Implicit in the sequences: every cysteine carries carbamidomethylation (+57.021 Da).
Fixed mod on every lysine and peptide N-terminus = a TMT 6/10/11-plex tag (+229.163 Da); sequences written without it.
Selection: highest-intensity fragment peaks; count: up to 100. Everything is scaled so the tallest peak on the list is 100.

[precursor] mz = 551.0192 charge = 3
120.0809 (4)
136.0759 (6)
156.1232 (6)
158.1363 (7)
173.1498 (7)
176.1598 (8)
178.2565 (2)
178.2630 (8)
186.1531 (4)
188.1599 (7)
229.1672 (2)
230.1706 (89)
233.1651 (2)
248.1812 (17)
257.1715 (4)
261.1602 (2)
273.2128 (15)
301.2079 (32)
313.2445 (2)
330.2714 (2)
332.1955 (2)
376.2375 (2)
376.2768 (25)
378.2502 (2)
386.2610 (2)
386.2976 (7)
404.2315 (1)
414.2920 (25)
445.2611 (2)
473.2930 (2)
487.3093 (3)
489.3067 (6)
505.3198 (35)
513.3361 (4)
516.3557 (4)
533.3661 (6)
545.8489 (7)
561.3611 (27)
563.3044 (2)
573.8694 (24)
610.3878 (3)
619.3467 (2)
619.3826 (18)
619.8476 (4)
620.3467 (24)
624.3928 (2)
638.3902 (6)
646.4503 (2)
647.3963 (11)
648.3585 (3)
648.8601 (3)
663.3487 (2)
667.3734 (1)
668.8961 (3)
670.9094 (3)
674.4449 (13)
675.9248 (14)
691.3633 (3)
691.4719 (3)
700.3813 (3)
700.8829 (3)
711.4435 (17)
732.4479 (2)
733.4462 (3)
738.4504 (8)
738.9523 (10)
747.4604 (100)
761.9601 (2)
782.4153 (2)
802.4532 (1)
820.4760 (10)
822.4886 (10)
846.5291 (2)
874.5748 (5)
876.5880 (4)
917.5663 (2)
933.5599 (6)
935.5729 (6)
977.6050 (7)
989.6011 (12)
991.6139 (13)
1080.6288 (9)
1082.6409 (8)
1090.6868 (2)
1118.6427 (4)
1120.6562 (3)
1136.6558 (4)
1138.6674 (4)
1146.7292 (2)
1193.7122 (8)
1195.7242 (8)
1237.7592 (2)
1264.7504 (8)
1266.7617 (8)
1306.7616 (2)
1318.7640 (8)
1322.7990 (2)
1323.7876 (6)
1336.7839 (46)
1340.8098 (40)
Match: ALFIKDEK
Chance of being right: 50%
Could also be: AIFIKDEK (prob. 50%)
The sequence fits with Ile and with Leu.
Measured neutral mass: 1650.036 Da
Assigned peaks for the leading candidate:
- 120.0809: imm(F)
- 230.1706: cleaved tag
- 273.2128: a1
- 301.2079: b1
- 376.2768: y1
- 386.2976: a2
- 414.2920: b2
- 487.3093: y2-H2O
- 489.3067: y4 2+
- 505.3198: y2
- 516.3557: b5 2+
- 533.3661: a3
- 545.8489: y5 2+
- 561.3611: b3
- 573.8694: b6 2+
- 619.3826: y6 2+
- 620.3467: y3
- 638.3902: b7 2+
- 646.4503: a4
- 674.4449: b4
- 675.9248: y7 2+
- 733.4462: int(FIKD)
- 977.6050: y4
- 1090.6868: y5
- 1146.7292: b6
- 1237.7592: y6

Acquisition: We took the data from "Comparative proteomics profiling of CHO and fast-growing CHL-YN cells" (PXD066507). Species sampled: Cricetulus griseus. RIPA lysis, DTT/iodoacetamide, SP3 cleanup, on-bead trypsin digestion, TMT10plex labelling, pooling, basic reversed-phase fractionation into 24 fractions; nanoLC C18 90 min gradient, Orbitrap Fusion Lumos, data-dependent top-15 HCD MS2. Sample conditions: tmt channels: CHO-K1-IgG cells, CHL-YN-IgG cells, lung tissue (triplicates); fraction: 24. The digest was prepared with trypsin. Acquisition: HCD on Orbitrap Fusion Lumos.